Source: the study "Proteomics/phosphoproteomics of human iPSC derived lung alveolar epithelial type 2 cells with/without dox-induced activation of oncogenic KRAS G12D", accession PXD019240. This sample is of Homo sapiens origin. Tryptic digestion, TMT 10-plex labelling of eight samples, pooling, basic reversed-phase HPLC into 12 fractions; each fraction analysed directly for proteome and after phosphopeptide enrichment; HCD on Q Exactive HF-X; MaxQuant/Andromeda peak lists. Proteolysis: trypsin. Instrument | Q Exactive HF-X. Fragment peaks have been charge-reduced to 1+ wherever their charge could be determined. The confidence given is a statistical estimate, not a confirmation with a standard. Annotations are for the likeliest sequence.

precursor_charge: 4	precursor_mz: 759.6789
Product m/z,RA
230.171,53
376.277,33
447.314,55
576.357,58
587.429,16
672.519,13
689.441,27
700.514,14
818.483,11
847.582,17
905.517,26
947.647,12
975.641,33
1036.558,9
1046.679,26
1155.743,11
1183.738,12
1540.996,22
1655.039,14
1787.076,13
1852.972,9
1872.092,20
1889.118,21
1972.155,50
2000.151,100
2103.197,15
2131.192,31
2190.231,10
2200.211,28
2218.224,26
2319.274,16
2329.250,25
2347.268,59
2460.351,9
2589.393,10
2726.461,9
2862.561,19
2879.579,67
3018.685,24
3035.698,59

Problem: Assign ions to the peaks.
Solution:
| m/z | ion |
|---|---|
| 230.171 | whole tag |
| 376.277 | y1+ |
| 447.314 | y2+ |
| 576.357 | y3+ |
| 587.429 | b1+ |
| 672.519 | a2+ |
| 689.441 | y4+ |
| 700.514 | b2+ |
| 818.483 | y5+ |
| 847.582 | b3+ |
| 905.517 | y6+ |
| 947.647 | a4+ |
| 975.641 | b4+ |
| 1036.558 | y7+ |
| 1046.679 | b5+ |
| 1155.743 | a6+ |
| 1183.738 | b6+ |
| 1540.996 | b7+ |
| 1655.039 | b8+ |
| 1852.972 | y12+ |
| 1872.092 | b10+ |
| 1972.155 | a11+ |
| 2000.151 | b11+ |
| 2103.197 | a12+ |
| 2131.192 | b12+ |
| 2190.231 | a13+ |
| 2200.211 | b13-H2O+ |
| 2218.224 | b13+ |
| 2319.274 | a14+ |
| 2329.250 | b14-H2O+ |
| 2347.268 | b14+ |
| 2460.351 | b15+ |
| 2589.393 | b16+ |
| 3035.698 | precursor+ |

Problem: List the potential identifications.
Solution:
1. [TMT6plex]-K[TMT6plex]IFQAHK[TMT6plex]NC[Carbamidomethyl]GQMSEIEAK[TMT6plex] (0.99)

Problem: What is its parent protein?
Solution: Talin-1 (TLN1, Q9Y490), residues 278 to 295.

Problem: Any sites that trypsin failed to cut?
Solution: 2 left uncut: after K1 and K7.

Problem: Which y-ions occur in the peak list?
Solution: y1, y2, y3, y4, y5, y6, y7 and y12.

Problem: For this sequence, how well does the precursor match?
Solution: The expected m/z is 759.6790, making the error -0.1 ppm.